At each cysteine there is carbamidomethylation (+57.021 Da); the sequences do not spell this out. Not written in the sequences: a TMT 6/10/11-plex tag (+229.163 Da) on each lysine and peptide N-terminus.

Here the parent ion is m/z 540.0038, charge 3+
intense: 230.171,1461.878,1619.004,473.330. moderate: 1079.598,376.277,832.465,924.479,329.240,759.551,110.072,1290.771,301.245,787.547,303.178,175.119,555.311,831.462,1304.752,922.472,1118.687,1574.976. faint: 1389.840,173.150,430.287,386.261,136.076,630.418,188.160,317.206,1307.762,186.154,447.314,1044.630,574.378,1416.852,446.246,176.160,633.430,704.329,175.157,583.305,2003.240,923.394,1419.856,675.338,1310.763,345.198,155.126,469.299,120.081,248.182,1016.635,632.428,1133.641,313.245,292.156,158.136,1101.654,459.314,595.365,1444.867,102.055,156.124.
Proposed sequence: VTKPCTPK
Chance of being right: 0.99
PTMs: only the fixed ones
Chemical formula: C64[13C]12H131N14[15N]3O18S
Share of listed intensity explained: 33%
Bonds covered: 6 of 7
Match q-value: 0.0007
From protein: Midkine (MDK, P21741)
Residues: 122-129
Precursor neutral mass: 1616.990 Da
Order not fixed by the main ion series: P4-C5
Peak identities: 230.17 is whole tag, 301.25 is a1, 329.24 is b1, 376.28 is y1, 430.29 is b2, 473.33 is y2, 574.38 is y3, 759.55 is a3, 787.55 is b3, 831.46 is y5, 1016.64 is a5, 1044.63 is b5

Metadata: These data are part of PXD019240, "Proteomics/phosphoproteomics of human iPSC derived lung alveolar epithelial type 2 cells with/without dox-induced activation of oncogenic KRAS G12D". The specimen is from Homo sapiens. Sample details: strain: iPSC line with NKX2-1 GFP and SFTPC tdTomato reporters; material: iPSC-derived alveolar epithelial type 2 cells; genotype: doxycycline-inducible KRAS G12D in AAVS1; extract: whole proteome; tmt mix: doxycycline vs vehicle. Digest: trypsin. Instrument of acquisition: Q Exactive HF-X. Peaks come from MaxQuant's processed lists, in which most multiply charged fragments are given as 1+.